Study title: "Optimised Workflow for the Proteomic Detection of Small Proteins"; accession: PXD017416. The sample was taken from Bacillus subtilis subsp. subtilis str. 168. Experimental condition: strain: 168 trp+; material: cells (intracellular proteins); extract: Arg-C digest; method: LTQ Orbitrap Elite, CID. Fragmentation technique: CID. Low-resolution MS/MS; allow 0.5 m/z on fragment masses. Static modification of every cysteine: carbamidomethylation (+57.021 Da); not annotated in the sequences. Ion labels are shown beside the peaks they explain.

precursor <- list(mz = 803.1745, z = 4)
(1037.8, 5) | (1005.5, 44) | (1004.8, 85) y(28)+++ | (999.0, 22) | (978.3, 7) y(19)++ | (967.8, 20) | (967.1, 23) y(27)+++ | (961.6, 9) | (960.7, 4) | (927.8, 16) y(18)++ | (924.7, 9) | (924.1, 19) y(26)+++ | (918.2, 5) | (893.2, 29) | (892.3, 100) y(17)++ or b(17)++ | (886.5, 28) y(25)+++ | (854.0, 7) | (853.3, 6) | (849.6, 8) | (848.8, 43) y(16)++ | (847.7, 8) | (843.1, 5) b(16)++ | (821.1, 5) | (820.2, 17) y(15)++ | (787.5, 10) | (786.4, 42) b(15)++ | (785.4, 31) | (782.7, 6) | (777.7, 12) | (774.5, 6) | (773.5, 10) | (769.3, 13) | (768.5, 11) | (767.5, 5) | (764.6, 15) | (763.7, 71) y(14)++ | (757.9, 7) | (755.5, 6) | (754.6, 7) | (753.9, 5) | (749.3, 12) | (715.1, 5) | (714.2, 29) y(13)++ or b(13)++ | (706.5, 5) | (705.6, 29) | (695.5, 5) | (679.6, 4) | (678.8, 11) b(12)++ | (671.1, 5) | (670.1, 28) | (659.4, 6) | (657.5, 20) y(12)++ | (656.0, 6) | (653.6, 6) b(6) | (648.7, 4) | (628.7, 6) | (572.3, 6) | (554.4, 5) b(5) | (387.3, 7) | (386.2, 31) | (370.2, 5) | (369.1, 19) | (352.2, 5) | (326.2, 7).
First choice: VVIELVESEEKTASGIVLPDSAKEKPQEGK
Estimated probability: 99%
Modified residues: none
Calculated monoisotopic mass: 3208.7079 Da
Source protein: Co-chaperonin GroES (groES, P28599)
Species: Bacillus subtilis
Measured neutral mass: 3208.669 Da
Stretches of unproven order: E7-K11, A13-S14, V17-L18, P19-K30